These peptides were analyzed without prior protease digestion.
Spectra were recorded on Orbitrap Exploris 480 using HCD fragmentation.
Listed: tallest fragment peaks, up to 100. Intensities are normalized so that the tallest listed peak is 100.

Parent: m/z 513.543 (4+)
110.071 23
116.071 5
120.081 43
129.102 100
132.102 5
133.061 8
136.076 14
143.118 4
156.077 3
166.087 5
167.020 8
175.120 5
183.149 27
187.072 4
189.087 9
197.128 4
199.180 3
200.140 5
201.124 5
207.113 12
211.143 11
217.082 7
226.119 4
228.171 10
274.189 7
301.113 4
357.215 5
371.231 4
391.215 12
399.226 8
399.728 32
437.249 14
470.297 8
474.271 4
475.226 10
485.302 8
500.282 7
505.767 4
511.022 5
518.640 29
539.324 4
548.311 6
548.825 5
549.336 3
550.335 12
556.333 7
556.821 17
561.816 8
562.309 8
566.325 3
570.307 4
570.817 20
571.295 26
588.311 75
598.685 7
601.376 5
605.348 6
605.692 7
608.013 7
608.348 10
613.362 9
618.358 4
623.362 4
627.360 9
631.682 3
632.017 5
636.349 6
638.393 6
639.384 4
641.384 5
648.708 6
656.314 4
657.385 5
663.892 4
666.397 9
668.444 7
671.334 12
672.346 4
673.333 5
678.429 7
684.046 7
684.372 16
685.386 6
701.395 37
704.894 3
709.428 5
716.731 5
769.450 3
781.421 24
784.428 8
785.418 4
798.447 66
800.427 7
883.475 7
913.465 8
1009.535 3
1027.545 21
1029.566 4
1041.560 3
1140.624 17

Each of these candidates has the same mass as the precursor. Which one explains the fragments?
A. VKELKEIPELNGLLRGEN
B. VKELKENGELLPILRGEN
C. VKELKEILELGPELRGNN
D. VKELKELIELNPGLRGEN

It is B, VKELKENGELLPILRGEN.

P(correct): 99%
Peak identities:
588.31 → y5
798.45 → y7
701.40 → y6
399.73 → y7(2+)
781.42 → y7-NH3
1027.55 → b9
570.82 → b10(2+)
1140.62 → b10
684.37 → y6-NH3
391.22 → y7-NH3(2+)
211.14 → b2-NH3
475.23 → y4
228.17 → b2
666.40 → int. PILRGE
627.36 → b11(2+)
561.82 → b10-H2O(2+)
562.31 → b10-NH3(2+)
470.30 → b4
133.06 → y1
357.22 → b3
709.43 → b6-H2O
187.07 → int. GE
505.77 → b9-NH3(2+)
618.36 → b11-H2O(2+)
371.23 → int. KEL
301.11 → y3-H2O
1009.54 → b9-H2O